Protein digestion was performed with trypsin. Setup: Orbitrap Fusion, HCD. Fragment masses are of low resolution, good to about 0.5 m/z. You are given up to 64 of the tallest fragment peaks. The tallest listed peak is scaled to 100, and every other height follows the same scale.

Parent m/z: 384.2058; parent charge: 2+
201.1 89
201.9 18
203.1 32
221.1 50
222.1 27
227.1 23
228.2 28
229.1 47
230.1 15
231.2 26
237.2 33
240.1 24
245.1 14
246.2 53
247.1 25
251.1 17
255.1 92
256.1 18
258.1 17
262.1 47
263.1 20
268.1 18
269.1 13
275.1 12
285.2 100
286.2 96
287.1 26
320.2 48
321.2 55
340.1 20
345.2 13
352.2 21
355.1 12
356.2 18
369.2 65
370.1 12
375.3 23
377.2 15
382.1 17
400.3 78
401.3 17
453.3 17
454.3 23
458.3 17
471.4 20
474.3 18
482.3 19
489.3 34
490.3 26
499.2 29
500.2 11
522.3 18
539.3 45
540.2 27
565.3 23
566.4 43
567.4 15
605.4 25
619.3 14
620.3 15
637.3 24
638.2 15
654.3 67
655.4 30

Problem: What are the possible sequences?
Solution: IDGINVH - 98%

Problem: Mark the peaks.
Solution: [(255.1, "y2+"), (369.2, "y3+"), (482.3, "y4+"), (539.3, "y5+"), (654.3, "y6+"), (229.1, "b2+"), (637.3, "y6-NH3+"), (268.1, "b3-H2O+"), (201.1, "a2+"), (258.1, "a3+"), (375.3, "precursor-H2O++"), (370.1, "y3+ 13C"), (655.4, "y6+ 13C")]